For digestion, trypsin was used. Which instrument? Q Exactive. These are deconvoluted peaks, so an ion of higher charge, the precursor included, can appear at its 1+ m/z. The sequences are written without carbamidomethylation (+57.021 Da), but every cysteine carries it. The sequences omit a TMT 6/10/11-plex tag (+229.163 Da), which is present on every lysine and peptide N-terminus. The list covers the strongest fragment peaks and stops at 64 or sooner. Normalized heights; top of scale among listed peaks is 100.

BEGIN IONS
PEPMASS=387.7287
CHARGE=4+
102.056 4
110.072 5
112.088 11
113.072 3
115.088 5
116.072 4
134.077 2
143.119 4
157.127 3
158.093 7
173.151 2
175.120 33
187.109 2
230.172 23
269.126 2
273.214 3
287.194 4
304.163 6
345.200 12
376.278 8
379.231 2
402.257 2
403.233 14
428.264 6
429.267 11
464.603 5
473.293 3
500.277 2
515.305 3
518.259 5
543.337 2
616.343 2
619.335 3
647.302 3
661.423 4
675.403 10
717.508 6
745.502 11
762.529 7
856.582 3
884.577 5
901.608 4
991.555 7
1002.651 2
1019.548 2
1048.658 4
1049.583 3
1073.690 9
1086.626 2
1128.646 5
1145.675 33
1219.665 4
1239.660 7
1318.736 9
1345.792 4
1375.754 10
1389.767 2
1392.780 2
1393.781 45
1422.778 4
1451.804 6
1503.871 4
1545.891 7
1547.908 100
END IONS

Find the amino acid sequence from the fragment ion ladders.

Converting the precursor at m/z 387.7287 (4+) to neutral mass gives 1546.886 Da.

y ladder from the C-terminus, baseline water + proton = 19.018:
y1 175.120: +156.102 = R
y2 304.163: +129.043 = E
y3 403.233: +99.070 = V
y4 518.259: +115.026 = D
y5 647.302: +129.043 = E
Beyond the last y ion, up to the whole peptide (MH+): 900.59 = a stretch that the mass alone does not identify

Series: b; read from: N-terminus; start: a proton (1.007):
b1 287.194: +286.187 = G with the terminal +229.16
b3 745.502: +458.308 = maybe K(+229.16) + T; order not shown
b4 901.608: +156.106 = R
b6 1145.675: +244.067 = maybe D + E; order not shown
From the last b ion to the whole peptide (MH+, less water): 384.21 = a stretch that the mass alone does not identify

The steps fix G[458.308]REDVER, where a mass stands for residues that they leave open.

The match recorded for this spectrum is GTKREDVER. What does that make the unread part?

458.308 Da is TK[TMT6plex], whose residues add up to 458.306.
The peptide's calculated mass is 1546.883 Da.

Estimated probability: 0.99
Assigned peaks:
mz,ion
1547.908,precursor
1145.675,b6
175.120,y1
230.172,cleaved tag
403.233,y3
112.088,imm(R-NH3)
745.502,b3
158.093,y1-NH3
304.163,y2
717.508,a3
884.577,b4-NH3
518.259,y4
1128.646,b6-NH3
102.056,imm(E)
287.194,b1
901.608,b4
647.302,y5